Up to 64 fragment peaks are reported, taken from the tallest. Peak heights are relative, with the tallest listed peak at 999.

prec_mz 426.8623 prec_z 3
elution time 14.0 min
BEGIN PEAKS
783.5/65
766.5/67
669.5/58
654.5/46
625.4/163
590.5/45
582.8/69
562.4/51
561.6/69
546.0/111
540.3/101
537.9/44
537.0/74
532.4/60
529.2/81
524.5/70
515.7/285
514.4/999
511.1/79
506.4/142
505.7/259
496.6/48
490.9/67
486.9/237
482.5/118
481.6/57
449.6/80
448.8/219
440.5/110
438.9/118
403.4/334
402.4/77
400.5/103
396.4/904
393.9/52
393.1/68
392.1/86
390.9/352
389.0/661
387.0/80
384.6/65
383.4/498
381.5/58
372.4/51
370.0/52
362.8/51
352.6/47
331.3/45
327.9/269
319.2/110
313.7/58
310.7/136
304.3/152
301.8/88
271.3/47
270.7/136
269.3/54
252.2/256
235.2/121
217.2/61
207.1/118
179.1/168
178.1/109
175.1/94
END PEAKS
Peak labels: y1 +R at 175.1, y2 +E at 304.3, y3 +V at 403.4, y4 +H at 540.3, y5 +N at 654.5, y5^2+ at 327.9, y6 +E at 783.5, y7^2+ +L at 448.8, y8^2+ +M at 514.4, y9^3+ +H at 389.0, b2 +(cam)-GH at 252.2, b5 +MLE at 625.4, b7^2+ +NH at 438.9, y6-17 at 766.5, b3 or y6-18^2+ at 383.4
Leading candidate: (cam)-GHMLENHVER
Match probability: 0.70
Competing matches: GH(cam)MLENHVER (prob. 0.15); another sequence or form (prob. 0.15)
The peaks do not settle the modification site.
Protein match: Inter-alpha-trypsin inhibitor heavy chain H1 (ITIH1, P19827) | Residues: 555-564 | Protein's organism: Homo sapiens

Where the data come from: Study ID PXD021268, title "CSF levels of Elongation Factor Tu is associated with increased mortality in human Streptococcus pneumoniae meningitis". Sample source (organism): Homo sapiens. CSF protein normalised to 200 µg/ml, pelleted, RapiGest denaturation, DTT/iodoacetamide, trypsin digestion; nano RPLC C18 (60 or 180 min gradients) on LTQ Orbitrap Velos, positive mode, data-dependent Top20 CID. Sample conditions: material: cerebrospinal fluid; clinical group: pneumococcal meningitis; time: hospital admission, before antibiotics. Enzyme used for proteolysis: trypsin. Fragmentation used: CID. The fragment scans are low resolution (about ±0.5 m/z).